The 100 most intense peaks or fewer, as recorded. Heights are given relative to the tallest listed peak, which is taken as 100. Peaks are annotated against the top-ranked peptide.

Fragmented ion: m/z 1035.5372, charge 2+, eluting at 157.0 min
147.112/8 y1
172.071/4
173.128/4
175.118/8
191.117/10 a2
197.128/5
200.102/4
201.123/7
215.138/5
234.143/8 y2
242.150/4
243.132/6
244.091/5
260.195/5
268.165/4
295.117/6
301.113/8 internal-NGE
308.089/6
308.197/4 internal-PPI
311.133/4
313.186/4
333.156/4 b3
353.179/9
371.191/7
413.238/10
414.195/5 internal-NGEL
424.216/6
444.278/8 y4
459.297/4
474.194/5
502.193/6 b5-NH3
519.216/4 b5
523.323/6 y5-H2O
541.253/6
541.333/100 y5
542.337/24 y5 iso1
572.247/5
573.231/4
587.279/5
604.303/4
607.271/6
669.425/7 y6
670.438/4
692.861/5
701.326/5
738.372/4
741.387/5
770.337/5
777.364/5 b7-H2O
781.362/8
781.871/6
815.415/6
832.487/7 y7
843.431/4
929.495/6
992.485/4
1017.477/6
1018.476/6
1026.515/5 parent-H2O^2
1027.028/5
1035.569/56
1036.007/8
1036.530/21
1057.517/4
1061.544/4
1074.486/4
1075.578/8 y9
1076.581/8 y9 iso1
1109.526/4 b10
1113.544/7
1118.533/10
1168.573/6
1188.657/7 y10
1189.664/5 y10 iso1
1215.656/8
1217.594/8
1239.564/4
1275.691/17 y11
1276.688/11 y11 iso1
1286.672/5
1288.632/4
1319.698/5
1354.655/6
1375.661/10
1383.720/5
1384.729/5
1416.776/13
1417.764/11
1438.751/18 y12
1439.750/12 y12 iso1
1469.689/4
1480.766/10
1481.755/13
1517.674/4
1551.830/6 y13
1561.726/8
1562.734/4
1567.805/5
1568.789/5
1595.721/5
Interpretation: AFNGELYSLNEYKPPISK (fairly confident)
Mods: none; Molecular formula: C96H144N22O29; Theoretical neutral mass: 2069.0470 Da; Error: +6.2 ppm; Explained intensity: 39%; Measured neutral mass: 2069.060 Da; Order not fixed by the main ion series: A1-N3, G4-E5, P15-I16

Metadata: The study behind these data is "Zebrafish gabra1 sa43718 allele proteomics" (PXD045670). The sample analysed here came from Danio rerio. The sample: material: whole brain homogenate. For digestion, trypsin was used. The data come from Q Exactive.